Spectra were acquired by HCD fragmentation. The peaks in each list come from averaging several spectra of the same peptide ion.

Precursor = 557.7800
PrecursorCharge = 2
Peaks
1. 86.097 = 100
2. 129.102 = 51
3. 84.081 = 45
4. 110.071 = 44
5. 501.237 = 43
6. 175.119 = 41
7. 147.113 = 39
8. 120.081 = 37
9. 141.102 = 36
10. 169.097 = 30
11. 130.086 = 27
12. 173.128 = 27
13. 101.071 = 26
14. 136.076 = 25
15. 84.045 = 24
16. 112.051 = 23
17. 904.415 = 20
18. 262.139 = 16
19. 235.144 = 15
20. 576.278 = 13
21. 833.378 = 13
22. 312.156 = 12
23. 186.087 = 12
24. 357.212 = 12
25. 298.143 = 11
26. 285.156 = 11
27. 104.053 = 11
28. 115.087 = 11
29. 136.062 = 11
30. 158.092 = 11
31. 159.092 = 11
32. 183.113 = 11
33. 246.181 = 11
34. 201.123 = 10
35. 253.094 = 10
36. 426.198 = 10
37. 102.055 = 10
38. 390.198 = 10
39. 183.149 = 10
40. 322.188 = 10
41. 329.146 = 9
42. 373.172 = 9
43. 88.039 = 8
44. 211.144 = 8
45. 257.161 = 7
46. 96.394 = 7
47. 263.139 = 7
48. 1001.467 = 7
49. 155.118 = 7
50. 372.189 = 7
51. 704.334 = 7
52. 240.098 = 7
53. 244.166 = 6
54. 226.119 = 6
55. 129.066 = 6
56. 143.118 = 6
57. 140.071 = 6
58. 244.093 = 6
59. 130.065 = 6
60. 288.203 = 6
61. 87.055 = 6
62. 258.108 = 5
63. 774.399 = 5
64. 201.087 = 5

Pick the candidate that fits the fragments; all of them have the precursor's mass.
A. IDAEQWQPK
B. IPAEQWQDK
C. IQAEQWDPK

Answer: B, IPAEQWQDK. Ion matches (b and y): 4 for A, 10 for B and 4 for C.

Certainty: secure
Explained peaks: imm. E-18 (84.045); imm. K-17 (84.081); imm. L/I (86.097); imm. D (88.039); imm. Q (101.071); imm. E (102.055); y1-18 (129.102); y1-17 (130.086); y1 (147.113); imm. W (159.092); a2 (183.149); b2 (211.144); y2 (262.139); int PAE (298.143); int AEQ (329.146); y3-18 (372.189); y3-17 (373.172); y3 (390.198); int PAEQ (426.198); y8^2+ (501.237); y4 (576.278); y5 (704.334); y6 (833.378); y7 (904.415); y8 (1001.467)